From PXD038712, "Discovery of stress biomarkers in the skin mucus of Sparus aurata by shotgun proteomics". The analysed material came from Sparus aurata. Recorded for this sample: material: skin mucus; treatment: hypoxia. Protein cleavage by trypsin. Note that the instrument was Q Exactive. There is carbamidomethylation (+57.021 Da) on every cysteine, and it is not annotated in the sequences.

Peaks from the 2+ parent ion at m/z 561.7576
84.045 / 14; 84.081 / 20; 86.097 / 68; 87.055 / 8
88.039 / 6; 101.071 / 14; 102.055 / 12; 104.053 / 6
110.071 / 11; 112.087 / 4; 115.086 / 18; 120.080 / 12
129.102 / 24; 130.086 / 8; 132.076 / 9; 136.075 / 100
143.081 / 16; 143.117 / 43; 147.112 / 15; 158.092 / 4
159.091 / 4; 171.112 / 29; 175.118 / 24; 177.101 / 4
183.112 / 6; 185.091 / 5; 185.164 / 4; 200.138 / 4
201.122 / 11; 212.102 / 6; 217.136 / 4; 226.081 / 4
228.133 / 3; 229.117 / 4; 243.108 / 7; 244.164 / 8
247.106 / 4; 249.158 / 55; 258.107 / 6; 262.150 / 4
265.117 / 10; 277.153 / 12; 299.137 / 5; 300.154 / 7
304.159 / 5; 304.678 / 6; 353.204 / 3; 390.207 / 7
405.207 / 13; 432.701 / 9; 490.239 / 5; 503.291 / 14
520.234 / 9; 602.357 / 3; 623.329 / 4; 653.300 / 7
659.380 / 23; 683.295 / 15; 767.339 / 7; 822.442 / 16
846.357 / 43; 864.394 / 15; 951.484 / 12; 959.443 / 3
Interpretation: YIYYDTER (confident)
Mods: none
Chemical formula: C52H71N11O17
Precursor mass error: -2.0 ppm
Intensity explained: 45%
Bonds covered: 7 of 7
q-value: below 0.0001
From protein: Eukaryotic translation initiation factor 3 subunit F (EIF3F, A0A671UPF0)
Location: 163-170
Species: Sparus aurata
Precursor neutral mass: 1121.501 Da
Stretches of unproven order: none
Assignments:
175.118: y1
304.159: y2
405.207: y3
520.234: y4
683.295: y5
846.357: y6
959.443: y7
277.153: b2
158.092: y1-17
249.158: a2
84.045: immonium E-18
86.097: immonium L/I
88.039: immonium D
102.055: immonium E
112.087: immonium R-17
136.075: immonium Y